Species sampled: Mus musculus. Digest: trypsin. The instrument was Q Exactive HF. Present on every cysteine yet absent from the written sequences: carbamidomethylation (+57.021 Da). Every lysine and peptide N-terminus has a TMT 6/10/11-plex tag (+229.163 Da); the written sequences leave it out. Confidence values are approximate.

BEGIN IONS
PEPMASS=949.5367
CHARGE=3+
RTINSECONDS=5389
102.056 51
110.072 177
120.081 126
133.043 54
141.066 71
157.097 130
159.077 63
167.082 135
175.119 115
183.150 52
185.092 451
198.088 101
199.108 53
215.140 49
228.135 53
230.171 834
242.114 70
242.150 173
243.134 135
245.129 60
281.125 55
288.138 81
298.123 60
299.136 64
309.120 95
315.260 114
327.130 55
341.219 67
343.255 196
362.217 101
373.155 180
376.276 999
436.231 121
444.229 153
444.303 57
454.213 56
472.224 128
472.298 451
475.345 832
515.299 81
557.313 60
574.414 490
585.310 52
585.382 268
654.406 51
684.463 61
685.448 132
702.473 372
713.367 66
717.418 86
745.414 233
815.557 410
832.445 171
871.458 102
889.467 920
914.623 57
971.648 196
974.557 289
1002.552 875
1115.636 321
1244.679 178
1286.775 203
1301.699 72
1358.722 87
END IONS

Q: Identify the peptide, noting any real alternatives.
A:
#1 IELCSGLLEGGTTPSMGVLQVVK [0.99]

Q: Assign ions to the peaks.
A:
102.056,imm. E
133.043,imm. C(cam)
141.066,GT-H2O internal
157.097,GV internal
159.077,GT internal
167.082,PS-H2O internal
185.092,PS internal
199.108,TP internal
215.140,EL-CO internal
228.135,QV internal
230.171,intact tag
242.150,LQ internal
243.134,EL internal
288.138,MGV internal
315.260,a1
341.219,VLQ internal
343.255,b1
373.155,PSMG internal
376.276,y1
444.303,a2
472.224,PSMGV internal
472.298,b2
475.345,y2
574.414,y3
585.310,PSMGVL internal
585.382,b3
684.463,y4-H2O
685.448,y4-NH3
702.473,y4
717.418,a4
745.414,b4
815.557,y5
832.445,b5
871.458,b6-H2O
889.467,b6
914.623,y6
971.648,y7
974.557,a7
1002.552,b7
1115.636,b8
1244.679,b9
1286.775,y10
1301.699,b10
1358.722,b11

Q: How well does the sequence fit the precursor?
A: The deviation from the calculated m/z of 949.5306 is +6.5 ppm.